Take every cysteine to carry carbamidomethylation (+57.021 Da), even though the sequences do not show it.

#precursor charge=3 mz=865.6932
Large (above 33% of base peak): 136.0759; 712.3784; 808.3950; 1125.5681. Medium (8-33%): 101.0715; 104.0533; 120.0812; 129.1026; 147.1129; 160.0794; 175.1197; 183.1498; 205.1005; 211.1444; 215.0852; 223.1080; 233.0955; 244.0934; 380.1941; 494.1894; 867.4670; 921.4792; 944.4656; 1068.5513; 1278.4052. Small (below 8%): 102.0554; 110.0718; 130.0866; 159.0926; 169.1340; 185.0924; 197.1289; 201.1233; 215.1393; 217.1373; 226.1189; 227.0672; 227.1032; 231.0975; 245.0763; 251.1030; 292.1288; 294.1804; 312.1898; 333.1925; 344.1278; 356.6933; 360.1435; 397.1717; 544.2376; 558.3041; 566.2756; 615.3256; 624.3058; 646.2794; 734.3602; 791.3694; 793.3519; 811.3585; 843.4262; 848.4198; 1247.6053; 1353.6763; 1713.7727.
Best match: MTEEFDEDSGDYPLTMPGPQWK with a sodium ion in place of a proton (+21.982 Da) (unlocalised) - 40%
Ions assigned:
m/z 147.1129: y1
m/z 333.1925: y2
m/z 558.3041: y4
m/z 615.3256: y5
m/z 712.3784: y6
m/z 356.6933: y6 2+
m/z 843.4262: y7
m/z 944.4656: y8
m/z 233.0955: b2
m/z 1278.4052: b11
m/z 129.1026: y1-H2O
m/z 130.0866: y1-NH3
m/z 215.0852: b2-H2O
m/z 344.1278: b3-H2O
m/z 205.1005: a2
m/z 294.1804: int(PLT-H2O)
m/z 312.1898: int(PLT)
m/z 360.1435: int(TEE)
m/z 380.1941: int(PGPQ)
m/z 566.2756: int(PGPQW)
m/z 101.0715: Q immonium
m/z 102.0554: E immonium
m/z 104.0533: M immonium
m/z 120.0812: F immonium
m/z 136.0759: Y immonium
m/z 159.0926: W immonium

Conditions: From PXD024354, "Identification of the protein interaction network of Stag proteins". Species of origin: Homo sapiens. Recorded for this sample: strain: HCT116 RAD21-mAID-mClover OsTIR1; material: chromatin-bound protein immunoprecipitate. Peptides were generated by digestion with trypsin. Analysis was carried out on Q Exactive. The peak lists were processed by MaxQuant, which moves fragments of known charge to their 1+ m/z.